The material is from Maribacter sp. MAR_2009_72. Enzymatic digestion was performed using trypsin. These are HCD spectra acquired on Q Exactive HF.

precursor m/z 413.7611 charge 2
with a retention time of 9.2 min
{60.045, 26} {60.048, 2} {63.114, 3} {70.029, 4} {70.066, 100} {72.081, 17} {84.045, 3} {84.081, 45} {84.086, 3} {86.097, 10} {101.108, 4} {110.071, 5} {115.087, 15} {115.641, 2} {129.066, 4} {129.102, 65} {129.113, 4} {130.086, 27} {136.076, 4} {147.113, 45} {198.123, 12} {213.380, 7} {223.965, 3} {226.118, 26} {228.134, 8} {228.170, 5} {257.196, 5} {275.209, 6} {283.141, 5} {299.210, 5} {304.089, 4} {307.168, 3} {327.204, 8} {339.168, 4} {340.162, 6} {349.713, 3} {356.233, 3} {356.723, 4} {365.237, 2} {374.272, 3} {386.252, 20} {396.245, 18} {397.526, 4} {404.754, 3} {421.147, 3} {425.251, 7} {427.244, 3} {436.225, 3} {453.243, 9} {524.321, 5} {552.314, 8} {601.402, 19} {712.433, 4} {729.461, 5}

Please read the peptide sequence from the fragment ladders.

From precursor m/z 413.7611 and charge 2+, the neutral mass comes to 825.508 Da.

For the y series, read from the C-terminus and start from water plus a proton (19.018):
y1 147.113: +128.095 = K
y2 275.209: +128.096 = K
y3 374.272: +99.063 = V
y(n) 601.402: +227.130 = a gap that fits A + R, or L/I + N, or Q + V (order open)
y(n) 729.461: +128.059 = Q
From: last y ion; to: whole peptide (MH+); difference: 97.05 = P

b series read N-terminus first; origin at a proton (1.007):
b2 226.118: +225.111 = a gap that fits P + Q (order open)
b3 283.141: +57.023 = G
b4 340.162: +57.021 = G
b5 453.243: +113.081 = L/I
b6 552.314: +99.071 = V
From the last b ion to the whole peptide (MH+ - H2O): 256.19 = perhaps K + K

For the matched peptide, PQGGIVKK, the calculated mass is 825.507 Da. These steps cannot tell L from I.

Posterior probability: 0.99
Peak annotations: 147.113 [y1] | 275.209 [y2] | 374.272 [y3] | 601.402 [y6] | 729.461 [y7] | 365.237 [y7++] | 226.118 [b2] | 283.141 [b3] | 340.162 [b4] | 453.243 [b5] | 552.314 [b6] | 129.102 [y1-H2O] | 130.086 [y1-NH3] | 257.196 [y2-H2O] | 712.433 [y7-NH3] | 356.723 [y7-NH3++] | 436.225 [b5-NH3] | 198.123 [a2] | 425.251 [a5] | 524.321 [a6] | 404.754 [p-H2O++] | 228.134 [int(GGI)] | 228.170 [int(VK)] | 327.204 [int(GGIV)] | 70.066 [immonium P] | 72.081 [immonium V] | 84.045 [immonium Q-NH3] | 84.081 [immonium K-NH3] | 86.097 [immonium L/I] | 101.108 [immonium K]